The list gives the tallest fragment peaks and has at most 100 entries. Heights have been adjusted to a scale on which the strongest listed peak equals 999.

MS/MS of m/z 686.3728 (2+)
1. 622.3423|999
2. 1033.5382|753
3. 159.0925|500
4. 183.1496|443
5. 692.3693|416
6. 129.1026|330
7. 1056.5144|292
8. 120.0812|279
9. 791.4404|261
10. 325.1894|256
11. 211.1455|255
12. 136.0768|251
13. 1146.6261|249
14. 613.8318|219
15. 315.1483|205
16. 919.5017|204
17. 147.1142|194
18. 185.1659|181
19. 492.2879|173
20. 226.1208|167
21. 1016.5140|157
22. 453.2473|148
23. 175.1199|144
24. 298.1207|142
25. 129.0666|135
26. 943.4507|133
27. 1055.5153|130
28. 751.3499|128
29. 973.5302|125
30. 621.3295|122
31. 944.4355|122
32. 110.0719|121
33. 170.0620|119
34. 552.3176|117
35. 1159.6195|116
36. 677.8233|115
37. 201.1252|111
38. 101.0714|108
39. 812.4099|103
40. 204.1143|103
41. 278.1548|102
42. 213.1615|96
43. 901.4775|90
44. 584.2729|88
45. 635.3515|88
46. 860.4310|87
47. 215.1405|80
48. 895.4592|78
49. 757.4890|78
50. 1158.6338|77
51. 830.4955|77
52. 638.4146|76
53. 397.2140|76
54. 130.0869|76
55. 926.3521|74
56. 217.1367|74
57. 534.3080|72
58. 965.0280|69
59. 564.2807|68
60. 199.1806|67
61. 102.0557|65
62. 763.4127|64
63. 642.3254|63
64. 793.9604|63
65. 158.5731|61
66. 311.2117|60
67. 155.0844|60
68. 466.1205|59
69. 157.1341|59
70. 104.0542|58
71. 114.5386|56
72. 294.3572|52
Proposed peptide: GAPLNQVAETLMK - confident, 99%
Chemical formula: C59H102N16O19S
Error: +6.0 ppm
Matched intensity: 55%
Bonds covered: 10 of 12
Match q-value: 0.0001
Measured neutral mass: 1370.731 Da
Residues whose order the peaks leave open: G1-A2, T10-L11
Marked peaks: 101.07: a_2 | 102.06: immonium E | 104.05: immonium M | 129.07: b_2 | 129.10: y_1-H2O | 130.09: y_1-NH3 | 147.11: y_1 | 183.15: internal PL-CO | 211.15: internal PL | 215.14: internal TL | 226.12: b_3 | 278.15: y_2 | 325.19: internal PLN | 453.25: b_5 | 492.29: y_4 | 552.32: internal PLNQV | 564.28: b_6-NH3 | 613.83: y_11-NH3++ | 621.33: y_5 | 622.34: y_11++ | 692.37: y_6 | 791.44: y_7 | 901.48: y_8-H2O | 919.50: y_8 | 1016.51: y_9-NH3 | 1033.54: y_9 | 1146.63: y_10

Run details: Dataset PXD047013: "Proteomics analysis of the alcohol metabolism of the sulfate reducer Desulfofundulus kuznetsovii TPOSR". Organism(s): Desulfofundulus sp. TPOSR. The sample: strain: TPOSR (DSM 110707); genome: GCF_011393055.1; material: cells; treatment: lactate (20 mM) as electron donor; time: mid-exponential phase. For digestion, trypsin was used. Instrument: Orbitrap Exploris 480, HCD.